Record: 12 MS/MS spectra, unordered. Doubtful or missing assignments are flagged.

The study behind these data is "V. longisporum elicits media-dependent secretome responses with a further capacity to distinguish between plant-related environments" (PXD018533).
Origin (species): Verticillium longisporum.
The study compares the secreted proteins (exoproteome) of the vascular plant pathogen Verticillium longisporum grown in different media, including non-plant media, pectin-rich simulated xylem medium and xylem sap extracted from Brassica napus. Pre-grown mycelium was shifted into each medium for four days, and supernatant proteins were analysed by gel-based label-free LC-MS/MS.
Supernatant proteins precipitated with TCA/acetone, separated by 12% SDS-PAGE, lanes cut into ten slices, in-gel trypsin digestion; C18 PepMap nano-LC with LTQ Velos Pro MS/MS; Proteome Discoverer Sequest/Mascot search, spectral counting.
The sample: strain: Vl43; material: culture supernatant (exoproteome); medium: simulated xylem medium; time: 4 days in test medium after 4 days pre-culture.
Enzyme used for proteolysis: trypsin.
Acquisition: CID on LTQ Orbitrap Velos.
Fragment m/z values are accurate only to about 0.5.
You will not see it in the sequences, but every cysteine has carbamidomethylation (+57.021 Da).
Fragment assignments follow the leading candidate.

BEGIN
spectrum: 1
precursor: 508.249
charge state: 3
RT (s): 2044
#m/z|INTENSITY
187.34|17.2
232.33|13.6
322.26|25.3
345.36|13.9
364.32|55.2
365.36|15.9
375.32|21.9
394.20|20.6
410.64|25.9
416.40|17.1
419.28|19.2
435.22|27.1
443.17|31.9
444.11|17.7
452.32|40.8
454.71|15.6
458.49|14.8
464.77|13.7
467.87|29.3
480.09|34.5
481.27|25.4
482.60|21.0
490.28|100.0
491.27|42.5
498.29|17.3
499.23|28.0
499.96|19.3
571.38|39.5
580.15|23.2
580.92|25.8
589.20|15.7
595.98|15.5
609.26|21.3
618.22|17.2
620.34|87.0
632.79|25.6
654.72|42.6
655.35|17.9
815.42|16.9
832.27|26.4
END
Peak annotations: 364.32 = y3, 365.36 = y3 isotope, 410.64 = y8++, 435.22 = y4, 443.17 = b8-H2O++, 452.32 = b8++, 467.87 = y9++, 571.38 = b11-H2O++ or b5-H2O, 609.26 = b12++, 620.34 = y6, 654.72 = y12++, 832.27 = b7
Likeliest peptide: TINFINEAGQAGCK
Match confidence: very high, 99%
Modified residues: only the fixed ones; Share of listed intensity explained: 40%

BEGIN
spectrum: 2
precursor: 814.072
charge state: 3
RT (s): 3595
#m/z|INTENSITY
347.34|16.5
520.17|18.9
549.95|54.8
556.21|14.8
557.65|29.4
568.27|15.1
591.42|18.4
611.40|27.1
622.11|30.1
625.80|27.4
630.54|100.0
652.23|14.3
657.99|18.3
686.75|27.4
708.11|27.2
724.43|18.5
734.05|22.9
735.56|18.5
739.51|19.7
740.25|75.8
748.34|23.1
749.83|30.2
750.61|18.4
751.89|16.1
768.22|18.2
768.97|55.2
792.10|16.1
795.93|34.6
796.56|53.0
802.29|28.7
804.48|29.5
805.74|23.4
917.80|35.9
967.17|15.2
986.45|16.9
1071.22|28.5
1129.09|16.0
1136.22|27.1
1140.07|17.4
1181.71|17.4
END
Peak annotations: 630.54 = y13++, 686.75 = y14++, 740.25 = b15++, 768.22 = b7, 796.56 = b16++, 967.17 = y19++, 1181.71 = b11
Likeliest peptide: SDYAAFIENGIPSGGLFTGAEVPK
Match confidence: low, 60%

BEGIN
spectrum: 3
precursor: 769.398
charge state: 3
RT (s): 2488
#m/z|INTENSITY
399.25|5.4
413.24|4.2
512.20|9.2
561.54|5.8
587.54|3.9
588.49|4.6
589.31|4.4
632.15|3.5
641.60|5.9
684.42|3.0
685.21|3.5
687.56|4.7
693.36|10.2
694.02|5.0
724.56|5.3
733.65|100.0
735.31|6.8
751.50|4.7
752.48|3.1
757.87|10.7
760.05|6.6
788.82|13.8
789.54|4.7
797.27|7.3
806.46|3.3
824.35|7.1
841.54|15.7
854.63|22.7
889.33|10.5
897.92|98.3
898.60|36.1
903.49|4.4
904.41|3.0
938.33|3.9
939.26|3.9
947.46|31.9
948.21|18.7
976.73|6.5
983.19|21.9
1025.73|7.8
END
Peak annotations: 413.24 = b4, 512.20 = b5, 561.54 = y11++, 641.60 = y12++, 733.65 = y14++, 788.82 = y15-H2O++ or y15-NH3++, 841.54 = b8, 854.63 = y16++, 889.33 = y17-H2O++ or y17-NH3++, 897.92 = y17++, 947.46 = y18++, 983.19 = y19++, 1025.73 = b10
Likeliest peptide: LDLAVSNQPSCPHTLGAVDALK
Match confidence: high, 90%
Modified residues: only the fixed ones; Share of listed intensity explained: 65%

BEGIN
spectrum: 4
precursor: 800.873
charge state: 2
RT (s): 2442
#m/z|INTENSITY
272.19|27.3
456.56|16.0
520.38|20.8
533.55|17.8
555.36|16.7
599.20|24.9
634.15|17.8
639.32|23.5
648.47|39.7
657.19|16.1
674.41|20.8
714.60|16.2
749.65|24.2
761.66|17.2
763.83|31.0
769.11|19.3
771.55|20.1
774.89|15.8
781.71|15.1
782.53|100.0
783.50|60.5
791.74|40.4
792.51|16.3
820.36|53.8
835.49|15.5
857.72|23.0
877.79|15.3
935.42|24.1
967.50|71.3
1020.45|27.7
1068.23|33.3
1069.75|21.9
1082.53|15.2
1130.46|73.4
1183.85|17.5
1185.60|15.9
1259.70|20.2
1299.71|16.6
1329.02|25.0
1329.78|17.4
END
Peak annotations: 272.19 = y2, 533.55 = y4, 634.15 = b6, 648.47 = y5, 791.74 = precursor-H2O++, 820.36 = y7, 835.49 = b8-NH3, 935.42 = b9-H2O, 967.50 = y8, 1068.23 = b10, 1130.46 = y9, 1259.70 = y10
Likeliest peptide: AGNVEYFATDNFPR
Match confidence: very high, 99%
Modified residues: none; Share of listed intensity explained: 39%

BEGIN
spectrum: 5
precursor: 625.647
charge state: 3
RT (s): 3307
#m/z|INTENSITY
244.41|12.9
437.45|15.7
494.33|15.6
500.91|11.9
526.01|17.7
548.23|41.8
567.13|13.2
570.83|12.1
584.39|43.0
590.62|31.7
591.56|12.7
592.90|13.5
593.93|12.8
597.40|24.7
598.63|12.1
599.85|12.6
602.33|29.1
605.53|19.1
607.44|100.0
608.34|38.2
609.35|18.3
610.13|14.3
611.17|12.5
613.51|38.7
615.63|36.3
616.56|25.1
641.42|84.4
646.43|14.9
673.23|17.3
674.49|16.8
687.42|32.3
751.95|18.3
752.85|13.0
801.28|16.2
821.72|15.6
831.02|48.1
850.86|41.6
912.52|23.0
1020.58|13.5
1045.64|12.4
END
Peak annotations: 437.45 = y3, 548.23 = b5, 584.39 = y4, 641.42 = y5, 646.43 = b14++, 831.02 = y16++, 850.86 = b17++, 912.52 = y8
Likeliest peptide: TIFGEAGSSIDGVGFYVR
Match confidence: high, 90%
Modified residues: none; Share of listed intensity explained: 31%

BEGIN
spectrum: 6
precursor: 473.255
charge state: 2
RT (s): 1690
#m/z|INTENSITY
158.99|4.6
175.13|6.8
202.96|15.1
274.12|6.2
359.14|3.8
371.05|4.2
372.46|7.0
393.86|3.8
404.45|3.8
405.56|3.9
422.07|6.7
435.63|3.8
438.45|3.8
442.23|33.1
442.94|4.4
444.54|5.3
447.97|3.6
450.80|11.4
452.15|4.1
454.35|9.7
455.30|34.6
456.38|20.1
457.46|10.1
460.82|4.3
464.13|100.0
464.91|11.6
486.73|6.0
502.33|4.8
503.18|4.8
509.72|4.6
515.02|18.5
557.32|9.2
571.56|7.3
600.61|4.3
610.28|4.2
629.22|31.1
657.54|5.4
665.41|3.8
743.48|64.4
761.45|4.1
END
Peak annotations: 158.99 = W immonium, 175.13 = a2, 202.96 = b2, 442.23 = b4-H2O, 464.13 = precursor-H2O++, 557.32 = b5 or y5, 743.48 = y6
Likeliest peptide: TTWAPIEK
Match confidence: high, 85%
Modified residues: none; Share of listed intensity explained: 47%

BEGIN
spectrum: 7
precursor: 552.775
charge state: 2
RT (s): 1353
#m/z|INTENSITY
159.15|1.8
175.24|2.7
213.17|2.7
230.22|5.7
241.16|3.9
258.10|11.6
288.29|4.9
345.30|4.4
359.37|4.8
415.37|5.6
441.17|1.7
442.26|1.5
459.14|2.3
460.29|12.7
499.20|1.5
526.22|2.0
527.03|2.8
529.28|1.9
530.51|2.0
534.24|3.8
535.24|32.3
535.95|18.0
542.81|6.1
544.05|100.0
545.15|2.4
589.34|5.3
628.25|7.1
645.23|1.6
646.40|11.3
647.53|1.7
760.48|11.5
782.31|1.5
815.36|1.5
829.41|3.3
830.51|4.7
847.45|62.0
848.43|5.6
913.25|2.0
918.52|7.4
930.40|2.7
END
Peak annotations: 175.24 = y1, 230.22 = a2, 241.16 = b2-NH3, 258.10 = b2, 288.29 = y2, 345.30 = b3, 359.37 = y3, 459.14 = b4, 460.29 = y4, 499.20 = b5-NH3, 544.05 = precursor-H2O++, 589.34 = y5, 628.25 = b6-NH3, 646.40 = y6, 647.53 = y6 isotope, 760.48 = y7, 829.41 = y8-H2O, 830.51 = y8-NH3, 847.45 = y8, 848.43 = y8 isotope, 918.52 = y9, 930.40 = b9
Likeliest peptide: WASNGETALR
Match confidence: very high, 99%
Modified residues: none; Share of listed intensity explained: 75%

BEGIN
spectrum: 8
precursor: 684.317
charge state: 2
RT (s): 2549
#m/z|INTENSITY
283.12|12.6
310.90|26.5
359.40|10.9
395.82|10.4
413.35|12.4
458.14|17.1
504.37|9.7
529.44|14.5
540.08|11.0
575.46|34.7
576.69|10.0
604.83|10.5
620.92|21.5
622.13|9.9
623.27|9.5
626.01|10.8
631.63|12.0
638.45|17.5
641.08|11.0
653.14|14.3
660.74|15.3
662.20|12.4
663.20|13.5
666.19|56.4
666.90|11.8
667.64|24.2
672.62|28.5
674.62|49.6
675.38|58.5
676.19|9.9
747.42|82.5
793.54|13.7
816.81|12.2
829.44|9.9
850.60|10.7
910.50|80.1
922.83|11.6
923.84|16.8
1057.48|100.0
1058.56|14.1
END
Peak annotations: 283.12 = a2, 359.40 = y3, 458.14 = b3, 529.44 = y9++, 575.46 = y5, 675.38 = precursor-H2O++, 747.42 = y7, 793.54 = b6, 910.50 = y8, 1057.48 = y9, 1058.56 = y9 isotope
Likeliest peptide: FYFYGDSEAIR
Match confidence: very high, 99%
Modified residues: none; Share of listed intensity explained: 48%

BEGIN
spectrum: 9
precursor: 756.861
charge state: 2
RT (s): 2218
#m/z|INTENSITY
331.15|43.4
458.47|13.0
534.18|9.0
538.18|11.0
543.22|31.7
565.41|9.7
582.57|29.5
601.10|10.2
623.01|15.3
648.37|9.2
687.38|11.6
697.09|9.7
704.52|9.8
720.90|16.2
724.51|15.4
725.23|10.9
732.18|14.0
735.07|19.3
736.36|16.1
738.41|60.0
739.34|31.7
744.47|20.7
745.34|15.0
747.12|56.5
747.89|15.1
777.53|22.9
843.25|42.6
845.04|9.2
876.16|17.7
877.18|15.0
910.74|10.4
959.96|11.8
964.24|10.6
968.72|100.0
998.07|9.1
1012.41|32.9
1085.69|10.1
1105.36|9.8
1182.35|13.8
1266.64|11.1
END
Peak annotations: 534.18 = y4, 736.36 = b6, 777.53 = y6, 1266.64 = y10
Likeliest peptide: FVDFQVNEQCVK
Match confidence: high, 90%
Modified residues: only the fixed ones; Share of listed intensity explained: 7%

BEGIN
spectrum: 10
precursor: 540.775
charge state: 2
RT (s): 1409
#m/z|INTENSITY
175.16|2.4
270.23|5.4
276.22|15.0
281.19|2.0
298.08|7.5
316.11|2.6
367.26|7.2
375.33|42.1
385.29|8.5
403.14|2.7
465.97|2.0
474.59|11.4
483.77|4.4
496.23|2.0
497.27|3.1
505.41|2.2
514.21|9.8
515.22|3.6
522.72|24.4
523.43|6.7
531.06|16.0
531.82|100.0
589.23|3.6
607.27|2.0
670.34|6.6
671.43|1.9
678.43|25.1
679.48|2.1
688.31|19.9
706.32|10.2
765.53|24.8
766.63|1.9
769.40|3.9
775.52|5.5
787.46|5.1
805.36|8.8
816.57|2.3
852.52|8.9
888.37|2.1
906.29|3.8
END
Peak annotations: 175.16 = y1, 276.22 = y2, 298.08 = b5-H2O, 316.11 = b5, 375.33 = y3, 385.29 = b6-H2O, 403.14 = b6, 474.59 = y4, 483.77 = y10++, 514.21 = y5-NH3, 515.22 = y5-NH3 isotope, 531.82 = precursor-H2O++, 589.23 = b8-H2O, 607.27 = b8, 678.43 = y6, 679.48 = y6 isotope, 688.31 = b9-H2O, 706.32 = b9, 765.53 = y7, 766.63 = y7 isotope, 787.46 = b10-H2O, 805.36 = b10, 852.52 = y8, 888.37 = b11-H2O, 906.29 = b11
Likeliest peptide: GGGGSSFGVVTR
Match confidence: very high, 99%
Modified residues: none; Share of listed intensity explained: 78%

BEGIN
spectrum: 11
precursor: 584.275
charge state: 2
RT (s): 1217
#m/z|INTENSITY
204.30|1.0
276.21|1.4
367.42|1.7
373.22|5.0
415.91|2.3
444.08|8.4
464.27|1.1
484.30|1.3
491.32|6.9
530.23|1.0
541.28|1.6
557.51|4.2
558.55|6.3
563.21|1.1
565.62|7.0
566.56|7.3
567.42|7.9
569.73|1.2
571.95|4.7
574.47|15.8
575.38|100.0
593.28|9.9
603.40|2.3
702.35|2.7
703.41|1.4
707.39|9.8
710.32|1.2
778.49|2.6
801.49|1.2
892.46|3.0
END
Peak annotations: 276.21 = b2, 373.22 = b3-NH3, 444.08 = b4-NH3, 593.28 = y5, 707.39 = y6, 778.49 = y7, 892.46 = y8
Likeliest peptide: QFNANPEYGK
Match confidence: very high, 99%
Modified residues: none; Share of listed intensity explained: 18%

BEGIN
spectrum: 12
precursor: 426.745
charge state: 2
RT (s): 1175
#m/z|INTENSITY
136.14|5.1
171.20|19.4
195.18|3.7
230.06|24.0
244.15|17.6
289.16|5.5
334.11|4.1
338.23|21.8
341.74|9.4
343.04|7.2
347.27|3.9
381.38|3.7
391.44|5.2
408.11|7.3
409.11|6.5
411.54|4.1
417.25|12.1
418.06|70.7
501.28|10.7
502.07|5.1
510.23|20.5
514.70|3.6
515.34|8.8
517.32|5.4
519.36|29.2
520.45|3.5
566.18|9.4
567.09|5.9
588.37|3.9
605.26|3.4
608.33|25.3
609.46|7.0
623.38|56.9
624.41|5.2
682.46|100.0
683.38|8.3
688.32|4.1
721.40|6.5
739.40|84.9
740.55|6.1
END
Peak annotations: 136.14 = Y immonium, 171.20 = b2, 334.11 = b3, 341.74 = y6++, 347.27 = y3, 417.25 = b4-H2O, 418.06 = precursor-H2O++, 501.28 = y5-H2O, 519.36 = y5, 520.45 = y5 isotope, 605.26 = b6, 682.46 = y6, 683.38 = y6 isotope, 688.32 = b7-H2O, 721.40 = y7-H2O, 739.40 = y7, 740.55 = y7 isotope
Likeliest peptide: IGYTAVTK
Match confidence: very high, 99%
Modified residues: none; Share of listed intensity explained: 59%